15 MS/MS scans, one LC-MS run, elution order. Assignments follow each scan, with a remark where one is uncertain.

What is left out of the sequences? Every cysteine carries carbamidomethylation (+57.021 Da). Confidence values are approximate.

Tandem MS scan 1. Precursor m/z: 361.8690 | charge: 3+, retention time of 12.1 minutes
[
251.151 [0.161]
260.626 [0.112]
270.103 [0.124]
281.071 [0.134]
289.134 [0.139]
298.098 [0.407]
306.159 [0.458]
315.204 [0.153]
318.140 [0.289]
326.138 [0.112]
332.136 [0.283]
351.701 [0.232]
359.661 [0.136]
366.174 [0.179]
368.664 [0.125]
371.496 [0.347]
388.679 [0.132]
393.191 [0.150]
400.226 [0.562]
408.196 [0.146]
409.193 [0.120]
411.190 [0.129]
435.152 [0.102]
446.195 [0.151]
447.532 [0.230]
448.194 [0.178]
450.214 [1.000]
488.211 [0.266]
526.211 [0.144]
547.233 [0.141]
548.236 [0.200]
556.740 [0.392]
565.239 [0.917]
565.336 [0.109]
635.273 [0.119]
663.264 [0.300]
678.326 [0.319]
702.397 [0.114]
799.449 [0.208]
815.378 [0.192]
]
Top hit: VANPHLAYAK
Estimated probability: 90%
Runners-up: n/a
Modified residues: none
Share of listed intensity explained: 13%
Order taken from the database: V1-N3, L6-K10
Ion assignments: 351.701 -> y6^2 | 400.226 -> y7^2 | 565.336 -> y5 | 702.397 -> y6 | 799.449 -> y7
Apparently also in the isolation window: TDLHCHLDGSMR/4 at m/z 361.16, with 306.159 -> y2 | 393.191 -> y3 | 450.214 -> y4 | 565.239 -> y5 | 678.326 -> y6

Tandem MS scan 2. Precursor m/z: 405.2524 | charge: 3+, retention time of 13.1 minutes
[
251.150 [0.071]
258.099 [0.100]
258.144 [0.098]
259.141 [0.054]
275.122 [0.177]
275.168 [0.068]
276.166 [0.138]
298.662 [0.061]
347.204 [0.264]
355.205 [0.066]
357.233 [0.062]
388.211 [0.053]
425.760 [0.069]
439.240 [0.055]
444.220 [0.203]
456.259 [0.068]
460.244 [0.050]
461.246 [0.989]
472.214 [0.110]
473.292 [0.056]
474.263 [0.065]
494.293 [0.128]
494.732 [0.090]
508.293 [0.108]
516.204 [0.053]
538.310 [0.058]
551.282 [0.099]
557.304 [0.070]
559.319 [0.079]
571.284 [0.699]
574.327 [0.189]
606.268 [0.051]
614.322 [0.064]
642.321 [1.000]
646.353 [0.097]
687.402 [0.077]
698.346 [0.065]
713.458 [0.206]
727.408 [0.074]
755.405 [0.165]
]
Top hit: LIHHPTGIVVK
Estimated probability: 90%
Runners-up: n/a
Modified residues: none
Share of listed intensity explained: 9%
Order taken from the database: P5-K11
Ion assignments: 251.150 -> b4^2 | 357.233 -> y7^2 | 425.760 -> y8^2 | 494.293 -> y9^2 | 713.458 -> y7

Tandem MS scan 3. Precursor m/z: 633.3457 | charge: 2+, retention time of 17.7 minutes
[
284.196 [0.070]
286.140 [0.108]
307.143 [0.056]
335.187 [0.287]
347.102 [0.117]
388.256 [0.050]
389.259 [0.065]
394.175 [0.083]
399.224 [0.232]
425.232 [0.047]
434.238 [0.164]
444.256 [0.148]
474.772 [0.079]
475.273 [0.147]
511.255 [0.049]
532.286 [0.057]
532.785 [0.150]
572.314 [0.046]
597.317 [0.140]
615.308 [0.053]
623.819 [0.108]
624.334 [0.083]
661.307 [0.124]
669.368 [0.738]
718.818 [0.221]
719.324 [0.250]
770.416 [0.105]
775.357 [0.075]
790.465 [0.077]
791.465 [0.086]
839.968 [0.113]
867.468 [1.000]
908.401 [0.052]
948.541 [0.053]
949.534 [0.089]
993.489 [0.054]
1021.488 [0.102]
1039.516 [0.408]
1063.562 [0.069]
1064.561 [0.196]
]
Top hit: LLGDPTPGAPATR
Estimated probability: 98%
Runners-up: n/a
Modified residues: none
Share of listed intensity explained: 55%
Order taken from the database: G8-A9, P10-R13
Ion assignments: 284.196 -> b3 | 286.140 -> int(LGD) | 335.187 -> y7^2 | 399.224 -> b4 | 425.232 -> y9-H2O^2 | 434.238 -> y9^2 | 444.256 -> y4 | 511.255 -> y11-H2O^2 | 572.314 -> y6 | 669.368 -> y7 | 770.416 -> y8 | 867.468 -> y9 | 1039.516 -> y11

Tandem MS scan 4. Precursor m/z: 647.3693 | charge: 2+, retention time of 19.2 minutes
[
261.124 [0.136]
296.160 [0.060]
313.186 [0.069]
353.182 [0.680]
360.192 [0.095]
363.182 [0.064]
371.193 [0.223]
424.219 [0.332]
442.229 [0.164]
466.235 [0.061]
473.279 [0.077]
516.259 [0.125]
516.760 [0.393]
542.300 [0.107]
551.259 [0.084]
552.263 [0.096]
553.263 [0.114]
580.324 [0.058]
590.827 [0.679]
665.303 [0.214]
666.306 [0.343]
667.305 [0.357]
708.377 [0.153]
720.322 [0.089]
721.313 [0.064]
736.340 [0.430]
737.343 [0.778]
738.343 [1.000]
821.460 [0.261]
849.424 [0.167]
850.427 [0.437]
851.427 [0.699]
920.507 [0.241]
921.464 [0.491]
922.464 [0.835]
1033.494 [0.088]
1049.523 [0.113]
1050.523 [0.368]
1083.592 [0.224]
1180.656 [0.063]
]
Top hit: IPYVIQYNKR
Estimated probability: 90%
Runners-up: n/a
Modified residues: none
Share of listed intensity explained: 15%
Order taken from the database: Y3-V4, Y7-R10
Ion assignments: 473.279 -> b4 | 542.300 -> y8^2 | 580.324 -> y4 | 590.827 -> y9^2 | 708.377 -> y5 | 821.460 -> y6 | 1083.592 -> y8 | 1180.656 -> y9
Apparently also in the isolation window: ELQALANSTGMR/2 at m/z 645.83, with 363.182 -> y3 | 371.193 -> b3 | 442.229 -> b4 | 551.259 -> y5 | 665.303 -> y6 | 736.340 -> y7 | 849.424 -> y8

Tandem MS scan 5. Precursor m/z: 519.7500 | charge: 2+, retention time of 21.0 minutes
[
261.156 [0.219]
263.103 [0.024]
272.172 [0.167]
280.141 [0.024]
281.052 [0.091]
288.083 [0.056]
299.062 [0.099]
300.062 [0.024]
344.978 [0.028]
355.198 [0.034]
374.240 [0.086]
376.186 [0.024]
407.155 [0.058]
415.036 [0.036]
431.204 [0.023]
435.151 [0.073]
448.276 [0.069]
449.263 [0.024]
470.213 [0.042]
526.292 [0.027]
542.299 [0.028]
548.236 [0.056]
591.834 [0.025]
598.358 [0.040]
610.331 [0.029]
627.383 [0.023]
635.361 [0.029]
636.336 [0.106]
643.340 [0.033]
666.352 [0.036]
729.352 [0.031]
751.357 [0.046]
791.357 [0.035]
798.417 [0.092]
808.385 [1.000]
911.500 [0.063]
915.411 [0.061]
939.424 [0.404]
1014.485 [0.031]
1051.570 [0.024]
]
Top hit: VMGDDFLNK
Estimated probability: 99%
Runners-up: n/a
Modified residues: none
Share of listed intensity explained: 62%
Order taken from the database: D5-F6, N8-K9
Ion assignments: 261.156 -> y2 | 263.103 -> int(DF) | 288.083 -> int(GDD) | 374.240 -> y3 | 376.186 -> y6^2 | 435.151 -> int(GDDF) | 470.213 -> y8^2 | 636.336 -> y5 | 751.357 -> y6 | 791.357 -> y7-NH3 | 808.385 -> y7 | 939.424 -> y8

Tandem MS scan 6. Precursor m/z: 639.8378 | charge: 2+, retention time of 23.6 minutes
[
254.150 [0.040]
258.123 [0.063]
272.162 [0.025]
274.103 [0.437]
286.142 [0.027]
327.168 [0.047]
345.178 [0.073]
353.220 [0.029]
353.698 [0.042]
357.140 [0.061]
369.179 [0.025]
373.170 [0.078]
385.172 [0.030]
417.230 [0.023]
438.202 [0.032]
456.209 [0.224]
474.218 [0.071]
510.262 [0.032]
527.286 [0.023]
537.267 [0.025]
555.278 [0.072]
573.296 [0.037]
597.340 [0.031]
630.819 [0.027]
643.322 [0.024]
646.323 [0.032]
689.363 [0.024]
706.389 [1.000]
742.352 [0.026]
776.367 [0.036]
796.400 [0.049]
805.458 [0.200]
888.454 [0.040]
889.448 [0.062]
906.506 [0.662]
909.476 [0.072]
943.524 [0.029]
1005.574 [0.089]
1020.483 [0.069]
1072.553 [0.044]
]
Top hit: SDAVTVPSAYLR
Estimated probability: 90%
Runners-up: n/a
Modified residues: none
Share of listed intensity explained: 76%
Order taken from the database: S1-A3, P7-R12
Ion assignments: 254.150 -> int(AVT-H2O) | 272.162 -> int(AVT) | 274.103 -> b3 | 286.142 -> int(DAV) | 345.178 -> a4 | 353.698 -> y6^2 | 373.170 -> b4 | 456.209 -> b5-H2O | 474.218 -> b5 | 555.278 -> b6-H2O | 689.363 -> y6-NH3 | 706.389 -> y6 | 805.458 -> y7 | 906.506 -> y8 | 1005.574 -> y9

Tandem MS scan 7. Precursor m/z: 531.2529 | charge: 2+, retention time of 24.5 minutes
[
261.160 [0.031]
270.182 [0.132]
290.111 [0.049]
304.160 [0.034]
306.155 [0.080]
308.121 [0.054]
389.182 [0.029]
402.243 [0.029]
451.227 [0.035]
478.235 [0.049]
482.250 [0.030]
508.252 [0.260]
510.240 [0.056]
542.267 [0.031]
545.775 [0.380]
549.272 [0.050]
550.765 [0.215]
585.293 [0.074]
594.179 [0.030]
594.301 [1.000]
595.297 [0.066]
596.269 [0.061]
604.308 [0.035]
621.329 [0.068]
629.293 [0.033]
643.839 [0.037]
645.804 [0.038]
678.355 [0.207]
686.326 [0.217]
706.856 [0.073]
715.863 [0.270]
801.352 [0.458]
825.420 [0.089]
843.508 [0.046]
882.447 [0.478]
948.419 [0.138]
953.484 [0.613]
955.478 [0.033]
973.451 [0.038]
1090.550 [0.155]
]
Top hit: LFDGSGYFR
Estimated probability: 90%
Runners-up: n/a
Modified residues: none
Share of listed intensity explained: 15%
Order taken from the database: G4-S5, G6-R9
Ion assignments: 261.160 -> b2 | 542.267 -> y4 | 686.326 -> y6 | 801.352 -> y7 | 948.419 -> y8

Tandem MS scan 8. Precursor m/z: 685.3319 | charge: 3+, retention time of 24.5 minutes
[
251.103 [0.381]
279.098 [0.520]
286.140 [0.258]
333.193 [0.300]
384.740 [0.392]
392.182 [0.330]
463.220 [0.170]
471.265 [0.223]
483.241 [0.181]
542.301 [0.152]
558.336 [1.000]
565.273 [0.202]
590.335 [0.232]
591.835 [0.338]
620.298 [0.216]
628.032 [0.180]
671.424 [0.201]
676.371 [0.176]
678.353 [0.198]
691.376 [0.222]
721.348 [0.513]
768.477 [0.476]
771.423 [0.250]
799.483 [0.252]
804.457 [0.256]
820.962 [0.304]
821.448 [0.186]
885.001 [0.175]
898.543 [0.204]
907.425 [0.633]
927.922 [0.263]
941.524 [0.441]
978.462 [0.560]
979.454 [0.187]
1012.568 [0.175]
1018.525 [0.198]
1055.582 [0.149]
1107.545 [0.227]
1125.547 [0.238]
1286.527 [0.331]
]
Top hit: ALYYGHSYCGNPLGAAIAR
Estimated probability: 60%
Runners-up: n/a
Ion assignments: 384.740 -> y8^2 | 558.336 -> y6 | 671.424 -> y7 | 768.477 -> y8 | 1286.527 -> b11
Apparently also in the isolation window: ADVAAHITGTVWK/2 at m/z 684.87, with 286.140 -> b3 | 333.193 -> y2 | 565.273 -> b6 | 678.353 -> b7 | 691.376 -> y6 | 804.457 -> y7 | 941.524 -> y8

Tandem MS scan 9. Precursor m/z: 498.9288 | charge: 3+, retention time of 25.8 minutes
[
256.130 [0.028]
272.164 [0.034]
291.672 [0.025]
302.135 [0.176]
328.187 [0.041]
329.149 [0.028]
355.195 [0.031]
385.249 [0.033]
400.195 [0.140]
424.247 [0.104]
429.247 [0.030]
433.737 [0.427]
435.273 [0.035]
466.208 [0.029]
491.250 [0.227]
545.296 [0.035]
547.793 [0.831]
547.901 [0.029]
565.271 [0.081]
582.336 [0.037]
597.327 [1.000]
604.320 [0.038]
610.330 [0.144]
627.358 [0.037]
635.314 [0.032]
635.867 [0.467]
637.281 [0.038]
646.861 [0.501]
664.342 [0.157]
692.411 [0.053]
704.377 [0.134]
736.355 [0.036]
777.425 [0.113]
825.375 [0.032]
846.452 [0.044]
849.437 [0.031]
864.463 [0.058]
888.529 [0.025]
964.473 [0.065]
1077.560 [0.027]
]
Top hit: SDVVIDLVCYRR
Estimated probability: 99%
Runners-up: n/a
Modified residues: only the fixed ones
Share of listed intensity explained: 64%
Order taken from the database: L7-R12
Ion assignments: 302.135 -> b3 | 328.187 -> int(VID) | 433.737 -> y6^2 | 491.250 -> y7^2 | 547.793 -> y8^2 | 597.327 -> y9^2 | 646.861 -> y10^2 | 704.377 -> y11^2 | 736.355 -> y5-NH3 | 849.437 -> y6-NH3 | 964.473 -> y7-NH3 | 1077.560 -> y8-NH3

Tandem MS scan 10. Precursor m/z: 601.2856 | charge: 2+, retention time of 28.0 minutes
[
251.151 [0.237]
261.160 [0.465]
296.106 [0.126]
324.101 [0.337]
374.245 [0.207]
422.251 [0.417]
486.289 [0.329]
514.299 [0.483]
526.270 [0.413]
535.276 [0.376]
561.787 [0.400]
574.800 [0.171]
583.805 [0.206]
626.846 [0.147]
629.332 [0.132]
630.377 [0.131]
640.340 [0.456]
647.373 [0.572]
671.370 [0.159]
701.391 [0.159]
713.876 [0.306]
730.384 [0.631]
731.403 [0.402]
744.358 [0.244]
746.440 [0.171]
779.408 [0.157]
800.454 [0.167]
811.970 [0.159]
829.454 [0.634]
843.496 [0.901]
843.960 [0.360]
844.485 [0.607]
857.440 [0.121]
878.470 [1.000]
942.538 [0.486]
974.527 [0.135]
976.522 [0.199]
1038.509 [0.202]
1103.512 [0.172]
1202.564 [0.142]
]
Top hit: YCFESLLNR
Estimated probability: 90%
Runners-up: n/a
Modified residues: only the fixed ones
Share of listed intensity explained: 16%
Order taken from the database: E4-R9
Ion assignments: 296.106 -> a2 | 324.101 -> b2 | 731.403 -> y6 | 878.470 -> y7 | 1038.509 -> y8

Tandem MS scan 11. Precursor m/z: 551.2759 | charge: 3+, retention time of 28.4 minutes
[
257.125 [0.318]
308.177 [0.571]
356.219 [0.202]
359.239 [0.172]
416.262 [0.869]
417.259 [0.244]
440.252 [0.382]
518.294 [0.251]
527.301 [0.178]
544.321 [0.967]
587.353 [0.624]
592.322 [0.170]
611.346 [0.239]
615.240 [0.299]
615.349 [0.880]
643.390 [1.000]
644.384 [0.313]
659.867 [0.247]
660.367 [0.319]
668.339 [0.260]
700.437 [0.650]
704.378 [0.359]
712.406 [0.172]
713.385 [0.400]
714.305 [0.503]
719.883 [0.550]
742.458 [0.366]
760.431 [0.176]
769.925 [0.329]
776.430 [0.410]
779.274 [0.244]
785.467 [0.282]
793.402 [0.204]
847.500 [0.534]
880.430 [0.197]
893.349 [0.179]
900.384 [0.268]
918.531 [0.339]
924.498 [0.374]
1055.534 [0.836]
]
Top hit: MGEDNYSLVVQGLAR
Estimated probability: 90%
Runners-up: n/a
Modified residues: none
Share of listed intensity explained: 23%
Order taken from the database: M1-L8, L13-R15
Ion assignments: 359.239 -> y3 | 416.262 -> y4 | 544.321 -> y5 | 643.390 -> y6 | 742.458 -> y7 | 779.274 -> b7-H2O
Apparently also in the isolation window: LLELKPDDLPTLER/3 at m/z 551.31, with 356.219 -> b3 | 518.294 -> y4 | 615.349 -> y5 | 1055.534 -> y9

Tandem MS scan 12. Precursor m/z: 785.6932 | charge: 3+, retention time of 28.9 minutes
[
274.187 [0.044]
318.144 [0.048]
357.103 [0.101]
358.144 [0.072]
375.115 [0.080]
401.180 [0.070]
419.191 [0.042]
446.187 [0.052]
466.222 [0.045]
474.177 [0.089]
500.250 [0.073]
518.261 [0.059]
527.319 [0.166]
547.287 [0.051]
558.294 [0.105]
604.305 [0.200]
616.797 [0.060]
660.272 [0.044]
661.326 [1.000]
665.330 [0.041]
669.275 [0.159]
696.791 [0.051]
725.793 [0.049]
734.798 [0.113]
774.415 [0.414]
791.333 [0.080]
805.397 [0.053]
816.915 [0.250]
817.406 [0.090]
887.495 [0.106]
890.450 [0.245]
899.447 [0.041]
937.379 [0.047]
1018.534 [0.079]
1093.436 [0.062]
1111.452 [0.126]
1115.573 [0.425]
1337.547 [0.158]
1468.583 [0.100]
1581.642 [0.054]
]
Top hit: GPYGDHFYSSPEMLLGGSVDAR
Estimated probability: 90%
Runners-up: n/a
Modified residues: none
Share of listed intensity explained: 58%
Order taken from the database: G1-Y3, G4-Y8, P11-E12, S18-R22
Ion assignments: 318.144 -> b3 | 358.144 -> int(PEM) | 547.287 -> y5 | 604.305 -> y6 | 660.272 -> b12-H2O^2 | 661.326 -> y7 | 669.275 -> b12^2 | 725.793 -> b13-H2O^2 | 734.798 -> b13^2 | 774.415 -> y8 | 791.333 -> b14^2 | 887.495 -> y9 | 937.379 -> b8 | 1018.534 -> y10 | 1093.436 -> b10-H2O | 1111.452 -> b10 | 1337.547 -> b12 | 1468.583 -> b13 | 1581.642 -> b14

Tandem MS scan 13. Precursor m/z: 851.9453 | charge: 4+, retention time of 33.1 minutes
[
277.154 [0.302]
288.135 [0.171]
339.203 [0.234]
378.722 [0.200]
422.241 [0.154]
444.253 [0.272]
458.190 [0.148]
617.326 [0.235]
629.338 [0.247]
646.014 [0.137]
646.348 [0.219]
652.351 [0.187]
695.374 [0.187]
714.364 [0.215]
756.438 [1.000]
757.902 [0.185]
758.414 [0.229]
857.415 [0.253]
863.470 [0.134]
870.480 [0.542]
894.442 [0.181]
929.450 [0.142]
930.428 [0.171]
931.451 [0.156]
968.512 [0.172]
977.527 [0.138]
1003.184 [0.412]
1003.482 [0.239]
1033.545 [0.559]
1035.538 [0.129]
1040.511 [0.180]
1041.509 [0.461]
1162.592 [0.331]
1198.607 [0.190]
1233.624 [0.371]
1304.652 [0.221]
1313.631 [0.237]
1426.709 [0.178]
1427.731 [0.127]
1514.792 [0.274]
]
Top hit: FSATDGAVLQRPATVPLQTFAAEYNPNTGVLR
Estimated probability: 90%
Runners-up: n/a
Modified residues: none
Share of listed intensity explained: 43%
Order taken from the database: F1-V15, P16-T19, P26-R32
Ion assignments: 288.135 -> b3-H2O | 339.203 -> int(PLQ) | 378.722 -> y7^2 | 756.438 -> y7 | 757.902 -> b15^2 | 870.480 -> y8 | 968.512 -> b19-H2O^2 | 977.527 -> b19^2 | 1033.545 -> y9 | 1162.592 -> y10 | 1233.624 -> y11 | 1304.652 -> y12 | 1514.792 -> b15

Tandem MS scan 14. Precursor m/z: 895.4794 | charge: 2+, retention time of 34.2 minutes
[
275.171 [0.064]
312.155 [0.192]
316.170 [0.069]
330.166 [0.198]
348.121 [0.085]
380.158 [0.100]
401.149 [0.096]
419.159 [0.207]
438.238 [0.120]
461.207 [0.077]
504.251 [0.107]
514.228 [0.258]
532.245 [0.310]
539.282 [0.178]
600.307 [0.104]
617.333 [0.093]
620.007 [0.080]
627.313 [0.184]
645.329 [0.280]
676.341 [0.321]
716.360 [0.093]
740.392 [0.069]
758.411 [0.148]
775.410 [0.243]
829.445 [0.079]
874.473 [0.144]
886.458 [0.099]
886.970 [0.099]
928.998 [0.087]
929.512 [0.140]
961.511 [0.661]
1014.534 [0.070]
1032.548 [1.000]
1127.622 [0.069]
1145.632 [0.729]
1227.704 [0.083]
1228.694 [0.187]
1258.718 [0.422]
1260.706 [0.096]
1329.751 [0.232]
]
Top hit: LSEMALLASVVHTYQK
Estimated probability: 99%
Runners-up: n/a
Modified residues: none
Share of listed intensity explained: 84%
Order taken from the database: L1-E3, Q15-K16
Ion assignments: 275.171 -> y2 | 312.155 -> b3-H2O | 316.170 -> int(MAL) | 330.166 -> b3 | 348.121 -> int(SEM) | 419.159 -> int(SEMA) | 438.238 -> y3 | 461.207 -> b4 | 504.251 -> a5 | 514.228 -> b5-H2O | 532.245 -> b5 | 539.282 -> y4 | 617.333 -> b12-H2O^2 | 627.313 -> b6-H2O | 645.329 -> b6 | 676.341 -> y5 | 758.411 -> b7 | 775.410 -> y6 | 829.445 -> b8 | 874.473 -> y7 | 886.970 -> parent-NH3^2 | 961.511 -> y8 | 1014.534 -> y9-H2O | 1032.548 -> y9 | 1127.622 -> y10-H2O | 1145.632 -> y10 | 1258.718 -> y11 | 1329.751 -> y12

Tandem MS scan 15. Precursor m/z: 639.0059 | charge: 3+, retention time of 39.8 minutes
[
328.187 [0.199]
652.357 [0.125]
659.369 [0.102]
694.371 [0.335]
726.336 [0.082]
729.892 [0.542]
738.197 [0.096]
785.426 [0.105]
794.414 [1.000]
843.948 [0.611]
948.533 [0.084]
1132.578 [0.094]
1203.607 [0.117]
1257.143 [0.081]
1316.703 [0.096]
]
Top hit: DLVEAAIALVREEETEK
Estimated probability: 90%
Runners-up: n/a
Modified residues: none
Share of listed intensity explained: 82%
Order taken from the database: D1-L2, L9-K17
Ion assignments: 328.187 -> b3 | 694.371 -> y12^2 | 729.892 -> y13^2 | 794.414 -> y14^2 | 843.948 -> y15^2 | 1132.578 -> y9 | 1203.607 -> y10 | 1316.703 -> y11

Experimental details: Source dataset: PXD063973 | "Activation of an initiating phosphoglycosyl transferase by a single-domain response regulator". Species of origin: Myxococcus xanthus DK 1622. Conditions of this sample: strain: DK1622 background; material: cells. The digestion used trypsin. Spectra from Orbitrap Exploris 480, fragmentation method HCD.